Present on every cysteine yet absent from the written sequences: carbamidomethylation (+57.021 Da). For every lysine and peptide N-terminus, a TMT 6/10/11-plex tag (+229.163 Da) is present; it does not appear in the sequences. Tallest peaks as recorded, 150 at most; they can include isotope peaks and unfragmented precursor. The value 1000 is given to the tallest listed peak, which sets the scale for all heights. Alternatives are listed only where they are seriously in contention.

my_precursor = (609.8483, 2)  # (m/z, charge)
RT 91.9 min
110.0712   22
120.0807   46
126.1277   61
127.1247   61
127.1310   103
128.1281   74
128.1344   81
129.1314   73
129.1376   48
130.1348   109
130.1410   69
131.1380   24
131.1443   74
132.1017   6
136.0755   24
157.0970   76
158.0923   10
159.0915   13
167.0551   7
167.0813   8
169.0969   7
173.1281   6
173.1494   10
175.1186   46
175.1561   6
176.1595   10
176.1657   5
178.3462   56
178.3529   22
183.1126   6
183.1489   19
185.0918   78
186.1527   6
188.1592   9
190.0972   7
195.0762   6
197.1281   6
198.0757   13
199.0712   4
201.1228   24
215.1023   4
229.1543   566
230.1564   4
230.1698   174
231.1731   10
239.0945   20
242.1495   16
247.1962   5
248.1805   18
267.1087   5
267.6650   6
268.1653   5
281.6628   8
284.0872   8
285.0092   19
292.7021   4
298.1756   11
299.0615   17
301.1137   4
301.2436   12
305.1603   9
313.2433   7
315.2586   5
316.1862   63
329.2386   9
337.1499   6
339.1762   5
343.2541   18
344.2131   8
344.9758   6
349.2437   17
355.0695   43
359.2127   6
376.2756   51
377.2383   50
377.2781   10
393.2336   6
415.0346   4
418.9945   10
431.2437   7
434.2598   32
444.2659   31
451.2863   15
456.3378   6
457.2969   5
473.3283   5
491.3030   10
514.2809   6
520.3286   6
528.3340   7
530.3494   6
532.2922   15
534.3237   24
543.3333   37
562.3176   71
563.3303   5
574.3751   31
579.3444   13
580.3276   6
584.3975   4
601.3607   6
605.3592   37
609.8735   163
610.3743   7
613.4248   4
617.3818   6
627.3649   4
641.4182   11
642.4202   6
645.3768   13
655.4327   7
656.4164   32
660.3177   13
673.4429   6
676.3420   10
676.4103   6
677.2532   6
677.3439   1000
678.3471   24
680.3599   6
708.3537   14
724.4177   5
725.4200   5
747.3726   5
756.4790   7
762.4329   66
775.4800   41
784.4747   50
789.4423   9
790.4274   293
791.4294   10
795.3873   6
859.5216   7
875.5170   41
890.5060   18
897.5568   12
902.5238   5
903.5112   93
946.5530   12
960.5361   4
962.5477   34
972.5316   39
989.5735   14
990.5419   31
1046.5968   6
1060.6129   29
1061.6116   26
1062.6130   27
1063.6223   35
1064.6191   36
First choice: FGQDIISPL
Confidence in the match: secure, 99%
Modifications: only the fixed ones; Calculated monoisotopic mass: 1217.6859 Da; Mass error: -3.1 ppm; Backbone bonds with an ion: 8 of 8; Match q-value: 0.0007; Residues whose order the peaks leave open: none
Fragment assignments:
- b4, 677.3439
- y2, 229.1543
- b5, 790.4274
- cleaved tag, 230.1698
- reporter, 130.1348
- reporter, 127.1310
- b6, 903.5112
- reporter, 128.1344
- SP internal, 185.0918
- SP-CO internal, 157.0970
- reporter, 131.1443
- reporter, 128.1281
- reporter, 129.1314
- b3, 562.3176
- reporter, 130.1410
- a5, 762.4329
- y3, 316.1862
- reporter, 127.1247
- reporter, 126.1277
- b1, 377.2383
- reporter, 129.1376
- Imm-F, 120.0807
- a6, 875.5170
- b7-H2O, 972.5316
- a7, 962.5477
- b2, 434.2598
- b7, 990.5419
- a3, 534.3237
- reporter, 131.1380
- IS internal, 201.1228
- b4 iso1, 678.3471
- a1, 349.2437
- b4-NH3, 660.3177
- y3-H2O, 298.1756
- cleaved tag iso1, 231.1731
- b5 iso1, 791.4294
- SP-H2O internal, 167.0813
- IS-H2O internal, 183.1126
- y1, 132.1017
- IS-CO internal, 173.1281
- GQD internal, 301.1137
- y2 iso1, 230.1564

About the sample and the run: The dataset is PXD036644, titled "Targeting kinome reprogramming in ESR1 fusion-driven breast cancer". The study covers Homo sapiens and Mus musculus. Conditions of this sample: material: patient-derived xenograft tumor; clinical group: ER-positive breast cancer; fraction: 04. The proteins were cleaved with trypsin. Acquisition: HCD on LTQ Orbitrap.